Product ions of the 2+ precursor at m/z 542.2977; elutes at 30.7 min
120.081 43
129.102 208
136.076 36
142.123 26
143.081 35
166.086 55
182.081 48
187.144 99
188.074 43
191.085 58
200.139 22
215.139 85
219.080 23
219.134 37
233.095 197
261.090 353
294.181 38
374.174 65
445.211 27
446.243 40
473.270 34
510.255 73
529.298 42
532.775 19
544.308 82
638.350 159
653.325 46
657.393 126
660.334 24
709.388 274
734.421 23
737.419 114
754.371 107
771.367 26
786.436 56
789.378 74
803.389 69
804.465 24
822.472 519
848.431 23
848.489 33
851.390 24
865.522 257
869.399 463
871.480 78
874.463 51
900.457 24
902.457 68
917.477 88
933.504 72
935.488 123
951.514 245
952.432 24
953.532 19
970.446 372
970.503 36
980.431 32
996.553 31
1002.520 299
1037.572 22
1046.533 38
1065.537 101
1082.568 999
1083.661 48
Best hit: SMKVKYQSL
Certainty: very likely, 90%
PTMs: none; Molecular formula: C48H82N12O14S; Calculated mass: 1082.5794 Da; Source protein: Protein Spindly (SPDL1, Q96EA4); Protein positions: 274-282; Protein's organism: Homo sapiens; Neutral mass: 1082.581 Da
What each peak is: y2 +SL 219.134, y4 +YQ 510.255, y5 +K 638.350, y6 +V 737.419, y8 +MK 996.553, b2 +SM 219.080, b4 +KV 446.243, y7-NH3 848.489, b7-NH3 848.431, a2 191.085, Y immonium 136.076
Likely also present: MEIAKSEKF (2+, m/z 541.78): y1 166.086, b2 261.090, y2 294.181, b3 374.174, b4 445.211, b6 660.334, y6 709.388, b7 789.378, y7 822.472, b8 917.477, y8 951.514

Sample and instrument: The sample was obtained from Homo sapiens. Experimental condition: strain: C8166; material: T cell line cells; treatment: uninfected; extract: HLA class I-bound peptides (W6/32 immunoprecipitation). The workflow contained no protease digestion step. Mass spectrometer: Orbitrap Fusion Lumos.